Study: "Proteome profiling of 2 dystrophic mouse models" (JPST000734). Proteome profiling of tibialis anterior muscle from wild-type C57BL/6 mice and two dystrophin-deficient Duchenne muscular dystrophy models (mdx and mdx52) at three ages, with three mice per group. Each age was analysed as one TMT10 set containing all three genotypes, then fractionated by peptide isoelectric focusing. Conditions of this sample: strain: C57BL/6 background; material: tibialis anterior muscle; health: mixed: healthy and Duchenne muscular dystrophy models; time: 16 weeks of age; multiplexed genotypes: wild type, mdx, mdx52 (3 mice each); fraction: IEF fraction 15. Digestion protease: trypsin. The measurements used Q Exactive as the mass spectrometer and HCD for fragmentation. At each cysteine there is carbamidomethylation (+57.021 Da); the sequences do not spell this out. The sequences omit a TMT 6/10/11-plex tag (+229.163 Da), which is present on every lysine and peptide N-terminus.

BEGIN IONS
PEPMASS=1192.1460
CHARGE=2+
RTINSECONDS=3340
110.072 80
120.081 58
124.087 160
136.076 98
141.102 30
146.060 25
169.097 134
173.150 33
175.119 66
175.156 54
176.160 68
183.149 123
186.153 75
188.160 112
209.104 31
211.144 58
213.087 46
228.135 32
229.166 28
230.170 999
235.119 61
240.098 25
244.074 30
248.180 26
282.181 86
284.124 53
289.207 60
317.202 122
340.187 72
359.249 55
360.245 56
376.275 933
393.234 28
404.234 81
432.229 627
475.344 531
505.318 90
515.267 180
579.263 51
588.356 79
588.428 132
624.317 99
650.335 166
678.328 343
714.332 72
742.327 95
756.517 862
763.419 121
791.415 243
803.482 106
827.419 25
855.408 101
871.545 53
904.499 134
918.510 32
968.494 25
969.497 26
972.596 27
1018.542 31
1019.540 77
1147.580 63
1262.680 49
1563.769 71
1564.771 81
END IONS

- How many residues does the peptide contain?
  17 residues.

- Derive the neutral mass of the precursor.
  By the relation M = (m/z − 1.00728) × 2, M is 2382.277 Da.

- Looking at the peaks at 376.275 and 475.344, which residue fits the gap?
  For a gap of 99.069, the match is valine (V), with residue mass 99.068.

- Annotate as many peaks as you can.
  immonium Y	136.076
internal-PA-CO	141.102
internal-PA	169.097
internal-DP	213.087
internal-LN	228.135
intact tag	230.170
internal-PAI	282.181
internal-DPA	284.124
a1	289.207
b1	317.202
y1-NH3	359.249
y1	376.275
a2	404.234
b2	432.229
y2	475.344
b3-CH4SO	515.267
b3	579.263
y3	588.428
b4-CH4SO	678.328
a4	714.332
b4	742.327
y5	756.517
b5-CH4SO	791.415
a5	827.419
b5	855.408
y6	871.545
b6-CH4SO	904.499
b6	968.494
b6+i	969.497
y7	972.596
b7-CH4SO	1018.542
b8-CH4SO	1147.580
b12-CH4SO	1563.769
b12-CH4SO+i	1564.771

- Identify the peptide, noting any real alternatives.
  {"SDM[+15.9949]YILNESLTDPAIVK": 0.99}

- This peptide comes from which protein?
  Exosome complex component 10 (Exosc10, P56960), residues 347 to 363.

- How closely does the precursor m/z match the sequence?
  Against the calculated m/z of 1192.1452, the error is +0.7 ppm.